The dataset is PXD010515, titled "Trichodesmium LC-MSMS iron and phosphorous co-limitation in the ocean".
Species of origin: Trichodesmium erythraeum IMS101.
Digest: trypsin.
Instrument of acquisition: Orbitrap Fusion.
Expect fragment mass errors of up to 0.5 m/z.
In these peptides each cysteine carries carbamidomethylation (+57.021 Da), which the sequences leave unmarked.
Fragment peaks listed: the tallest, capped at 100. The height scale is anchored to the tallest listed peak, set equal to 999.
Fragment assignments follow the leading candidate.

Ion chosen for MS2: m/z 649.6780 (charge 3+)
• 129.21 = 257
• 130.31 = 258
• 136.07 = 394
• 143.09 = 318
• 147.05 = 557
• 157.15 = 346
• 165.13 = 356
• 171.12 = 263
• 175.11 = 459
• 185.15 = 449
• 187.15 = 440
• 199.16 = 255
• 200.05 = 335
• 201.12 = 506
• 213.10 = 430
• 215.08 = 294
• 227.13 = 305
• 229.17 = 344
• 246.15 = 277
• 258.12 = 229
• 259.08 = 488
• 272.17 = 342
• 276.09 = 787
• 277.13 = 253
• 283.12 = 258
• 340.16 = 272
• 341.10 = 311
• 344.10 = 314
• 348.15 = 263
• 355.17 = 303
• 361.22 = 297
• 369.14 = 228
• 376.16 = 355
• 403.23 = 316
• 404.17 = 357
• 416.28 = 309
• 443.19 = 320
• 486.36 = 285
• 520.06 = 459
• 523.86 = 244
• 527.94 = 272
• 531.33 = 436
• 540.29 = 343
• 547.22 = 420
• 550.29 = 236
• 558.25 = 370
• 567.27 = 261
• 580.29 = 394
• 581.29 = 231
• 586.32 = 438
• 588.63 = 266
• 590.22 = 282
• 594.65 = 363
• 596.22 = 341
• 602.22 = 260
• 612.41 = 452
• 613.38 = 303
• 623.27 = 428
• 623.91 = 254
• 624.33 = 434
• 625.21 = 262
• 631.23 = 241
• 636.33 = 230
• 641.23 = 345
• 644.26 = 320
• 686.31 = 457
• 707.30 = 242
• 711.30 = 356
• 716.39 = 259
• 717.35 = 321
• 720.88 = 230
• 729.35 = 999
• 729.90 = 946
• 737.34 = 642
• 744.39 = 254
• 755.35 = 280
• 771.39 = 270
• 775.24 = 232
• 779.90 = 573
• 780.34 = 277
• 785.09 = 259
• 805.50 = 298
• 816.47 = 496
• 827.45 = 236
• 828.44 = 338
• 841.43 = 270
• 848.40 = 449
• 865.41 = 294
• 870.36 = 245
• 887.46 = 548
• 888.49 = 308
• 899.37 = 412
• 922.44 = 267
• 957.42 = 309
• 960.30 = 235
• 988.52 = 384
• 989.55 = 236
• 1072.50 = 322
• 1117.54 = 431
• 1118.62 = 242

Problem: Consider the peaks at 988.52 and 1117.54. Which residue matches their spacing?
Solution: Gap: 129.02 | Match: glutamate (E) | Residue mass: 129.04

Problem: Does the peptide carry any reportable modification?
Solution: No.

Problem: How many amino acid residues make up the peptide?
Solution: It has 16 residues.

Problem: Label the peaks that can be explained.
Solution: y(1) = 175.11, b(2)-H2O = 258.12, b(2) = 276.09, a(3) = 361.22, y(3) = 403.23, y(4) = 531.33, y(9)-H2O 2+ = 550.29, y(14) 3+ = 558.25, y(10) 2+ = 623.27, y(12) 2+ = 729.35, y(13) 2+ = 779.90, y(14)-H2O 2+ = 827.45, y(7) = 887.46, y(7) iso1 = 888.49, y(8) = 988.52, y(8) iso1 = 989.55, y(9) = 1117.54, y(9) iso1 = 1118.62

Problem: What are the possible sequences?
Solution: FQLTPDKETNEIKIDR (0.99)

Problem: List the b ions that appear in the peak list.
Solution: b2.

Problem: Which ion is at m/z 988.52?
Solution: Ion y(8) is the peak at m/z 988.52: the last 8 residues (TNEIKIDR), charge 1+.